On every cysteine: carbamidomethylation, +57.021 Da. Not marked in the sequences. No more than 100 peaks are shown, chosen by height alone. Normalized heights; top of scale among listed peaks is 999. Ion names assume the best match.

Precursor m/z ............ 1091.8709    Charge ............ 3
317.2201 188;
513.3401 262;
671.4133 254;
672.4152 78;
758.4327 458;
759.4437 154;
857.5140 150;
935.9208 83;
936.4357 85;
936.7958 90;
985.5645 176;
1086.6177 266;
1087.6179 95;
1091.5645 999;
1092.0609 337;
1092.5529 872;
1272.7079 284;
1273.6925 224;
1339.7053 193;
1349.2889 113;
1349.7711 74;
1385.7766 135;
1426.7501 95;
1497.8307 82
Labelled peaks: 317.2201 is y3 +AVK, 513.3401 is y5 +PV, 671.4133 is y7 +GT, 758.4327 is y8 +S, 857.5140 is y9 +V, 985.5645 is y10 +Q, 1086.6177 is y11 +T, 1272.7079 is y12 +W, 1385.7766 is y13 +L, 672.4152 is y7 iso1, 1087.6179 is y11 iso1
Potential peptides: {"AEYTLSGSASDADGNALTYLWTQVSGTPVAVK via the M+1 peak": "moderate, 70%", "AAYTLSGSASDEDGDALTYLWTQVSGTPVAVK": "very weak, 20%"}
Different peptides fit this precursor.
Measured neutral mass: 3272.591 Da (M+1 peak)

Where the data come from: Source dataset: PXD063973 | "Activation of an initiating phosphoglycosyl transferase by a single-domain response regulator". The sample was taken from Myxococcus xanthus DK 1622. Conditions of this sample: strain: DK1622 background; material: cells. The digesting enzyme was trypsin. Tandem mass spectra were obtained on Orbitrap Exploris 480 by means of HCD fragmentation.